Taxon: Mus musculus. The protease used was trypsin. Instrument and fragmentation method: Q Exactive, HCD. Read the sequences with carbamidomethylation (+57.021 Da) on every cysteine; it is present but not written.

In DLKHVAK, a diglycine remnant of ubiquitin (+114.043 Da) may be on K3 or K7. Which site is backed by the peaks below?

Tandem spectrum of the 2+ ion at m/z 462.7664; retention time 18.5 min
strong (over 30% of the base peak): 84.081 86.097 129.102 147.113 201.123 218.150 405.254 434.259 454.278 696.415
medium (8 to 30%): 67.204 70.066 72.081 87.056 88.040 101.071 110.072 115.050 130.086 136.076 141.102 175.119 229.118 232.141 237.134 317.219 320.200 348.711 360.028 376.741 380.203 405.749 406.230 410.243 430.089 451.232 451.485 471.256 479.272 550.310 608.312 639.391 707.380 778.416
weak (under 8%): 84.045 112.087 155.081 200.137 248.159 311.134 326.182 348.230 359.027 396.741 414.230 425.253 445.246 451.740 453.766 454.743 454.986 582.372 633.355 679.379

For y1 at 147.113, y2 at 218.150 and y4 at 454.278, K3 gives a match and placement on K7 gives none. The modification resides on K3; written in full, DLK(gg)HVAK.

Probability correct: 99%
Assigned peaks:
m/z 72.081: imm. V
m/z 84.081: imm. K-NH3
m/z 86.097: imm. L/I
m/z 88.040: a1
m/z 110.072: imm. H
m/z 129.102: y1-H2O
m/z 130.086: y1-NH3
m/z 147.113: y1
m/z 200.137: y2-H2O
m/z 201.123: a2
m/z 218.150: y2
m/z 229.118: b2
m/z 237.134: int. HV
m/z 317.219: y3
m/z 348.711: y5²⁺
m/z 380.203: int. K(gg)H
m/z 396.741: y6-NH3²⁺
m/z 405.254: y6²⁺
m/z 453.766: precursor-H2O²⁺
m/z 454.278: y4
m/z 471.256: b3
m/z 479.272: int. K(gg)HV
m/z 550.310: int. K(gg)HVA
m/z 608.312: b4
m/z 696.415: y5
m/z 707.380: b5
m/z 778.416: b6